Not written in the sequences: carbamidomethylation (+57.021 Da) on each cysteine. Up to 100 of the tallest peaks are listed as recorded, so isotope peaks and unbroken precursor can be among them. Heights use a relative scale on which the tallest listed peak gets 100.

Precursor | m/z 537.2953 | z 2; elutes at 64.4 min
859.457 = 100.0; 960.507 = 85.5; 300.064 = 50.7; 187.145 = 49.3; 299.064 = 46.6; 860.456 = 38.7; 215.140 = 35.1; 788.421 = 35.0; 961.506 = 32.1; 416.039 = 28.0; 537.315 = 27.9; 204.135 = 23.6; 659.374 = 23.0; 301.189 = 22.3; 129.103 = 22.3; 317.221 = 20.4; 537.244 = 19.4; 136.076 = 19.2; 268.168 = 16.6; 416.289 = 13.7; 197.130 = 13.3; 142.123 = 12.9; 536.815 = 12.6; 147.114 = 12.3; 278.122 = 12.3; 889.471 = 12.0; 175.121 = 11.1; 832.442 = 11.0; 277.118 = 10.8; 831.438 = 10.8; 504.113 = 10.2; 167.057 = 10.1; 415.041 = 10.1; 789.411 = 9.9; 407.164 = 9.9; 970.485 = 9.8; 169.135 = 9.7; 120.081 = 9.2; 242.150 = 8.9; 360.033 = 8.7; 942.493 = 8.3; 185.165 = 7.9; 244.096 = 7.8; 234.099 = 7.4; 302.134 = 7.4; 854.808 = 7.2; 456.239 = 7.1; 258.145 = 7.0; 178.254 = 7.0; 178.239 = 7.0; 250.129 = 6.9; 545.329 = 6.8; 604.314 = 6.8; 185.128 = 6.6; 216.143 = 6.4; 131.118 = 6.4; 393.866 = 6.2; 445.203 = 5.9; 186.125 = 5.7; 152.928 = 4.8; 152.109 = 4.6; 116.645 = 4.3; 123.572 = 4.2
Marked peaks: y1 +K (147.114) | y2 +G (204.135) | y3 +L (317.221) | y4 +V (416.289) | y5 +E (545.329) | y6 +N (659.374) | y7 +E (788.421) | y8 +A (859.457) | y9 +T (960.507) | b2 +IT (215.140) | y1-H2O (129.103) | y2-H2O (186.125) | y9-H2O (942.493) | b2-H2O (197.130) | b3-H2O (268.168) | a2 (187.145) | internal EN (244.096) | internal TAE (302.134) | b2 M+1 (216.143) | y8 M+1 (860.456) | y9 M+1 (961.506)
Suggested sequence: ITAENEVLGK
P(correct): 99%
Modified residues: none
Formula: C46H80N12O17
Calculated mass: 1072.5764 Da
Explained intensity: 52%
Cleavages seen: 9 of 9
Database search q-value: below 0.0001
Protein: Piwi domain-containing protein (ppw-2, Q9N585)
Residues: 479-488
Measured neutral mass: 1072.576 Da
Residues whose order the peaks leave open: none

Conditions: The sample was sourced from Caenorhabditis elegans. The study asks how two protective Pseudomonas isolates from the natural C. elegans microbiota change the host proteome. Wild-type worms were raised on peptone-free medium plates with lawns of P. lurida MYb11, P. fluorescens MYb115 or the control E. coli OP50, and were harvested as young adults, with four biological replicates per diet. The sample: material: whole body; genotype: wild type; treatment: Pseudomonas lurida MYb11; time: 12 h post L4 (young adult); medium: peptone-free medium plates. Enzyme used for proteolysis: trypsin. Recorded with HCD fragmentation (instrument: Orbitrap Fusion Lumos).